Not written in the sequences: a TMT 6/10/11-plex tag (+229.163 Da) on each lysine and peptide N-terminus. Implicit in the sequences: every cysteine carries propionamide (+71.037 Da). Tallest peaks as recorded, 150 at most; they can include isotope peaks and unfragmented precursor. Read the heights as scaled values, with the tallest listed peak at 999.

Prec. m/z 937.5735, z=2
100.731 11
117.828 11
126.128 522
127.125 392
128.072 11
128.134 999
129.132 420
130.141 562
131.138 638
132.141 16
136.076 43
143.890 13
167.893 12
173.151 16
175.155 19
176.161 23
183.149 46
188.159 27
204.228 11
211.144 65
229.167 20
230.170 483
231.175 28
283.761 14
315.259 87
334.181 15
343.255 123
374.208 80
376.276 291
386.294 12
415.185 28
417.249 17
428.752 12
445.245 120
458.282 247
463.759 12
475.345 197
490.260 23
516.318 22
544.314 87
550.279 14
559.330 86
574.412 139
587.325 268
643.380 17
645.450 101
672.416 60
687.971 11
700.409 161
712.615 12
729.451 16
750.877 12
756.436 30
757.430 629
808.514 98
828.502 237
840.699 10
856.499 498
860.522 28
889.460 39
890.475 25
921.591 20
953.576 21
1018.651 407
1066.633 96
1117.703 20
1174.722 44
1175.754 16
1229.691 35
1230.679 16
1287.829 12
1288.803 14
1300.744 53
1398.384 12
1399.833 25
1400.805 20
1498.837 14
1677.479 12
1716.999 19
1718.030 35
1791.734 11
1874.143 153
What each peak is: y1 +K at 376.276, y2 +V at 475.345, y3 +V at 574.412, y4 +A at 645.450, y5 +Y at 808.514, y6 +L at 921.591, y7 +P at 1018.651, y10 +LGV at 1287.829, b1 +L at 343.255, b2 +D at 458.282, b3 +E at 587.325, b4 +L at 700.409, b5 +G at 757.430, b6 +V at 856.499, b8 +PL at 1066.633, b9 +Y at 1229.691, b10 +A at 1300.744, y11-NH3 at 1399.833, a1 at 315.259, a3 at 559.330, a4 at 672.416, a6 at 828.502, precursor at 1874.143, internal-PL-CO at 183.149, internal-PL at 211.144, internal-PLY at 374.208, internal-DELG at 415.185, internal-PLYA at 445.245, internal-PLYAV at 544.314, internal-PLYAVV at 643.380, imm(Y) at 136.076, cleaved tag at 230.170, reporter ion at 126.128, reporter ion at 127.125, reporter ion at 128.134, reporter ion at 129.132, reporter ion at 130.141, reporter ion at 131.138, reporter ion+i at 132.141, cleaved tag+i at 231.175
Ranked matches:
- LDELGVPLYAVVK	almost certain
Mods: only the fixed ones
Mass error: -0.3 ppm
Bond coverage: 12 of 12
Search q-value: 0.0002
Measured neutral mass: 1873.132 Da

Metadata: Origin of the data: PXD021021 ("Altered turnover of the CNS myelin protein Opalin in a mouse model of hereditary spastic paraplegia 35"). Sample from Mus musculus. Experimental condition: material: brain myelin; mixed conditions: wild type and FA2H knockout at 6, 13 and 17 months. Proteolytic enzyme: trypsin. Tandem mass spectra were obtained on LTQ Orbitrap Velos. Processing: isotope clusters collapsed and converted to charge 1; other peaks left as measured.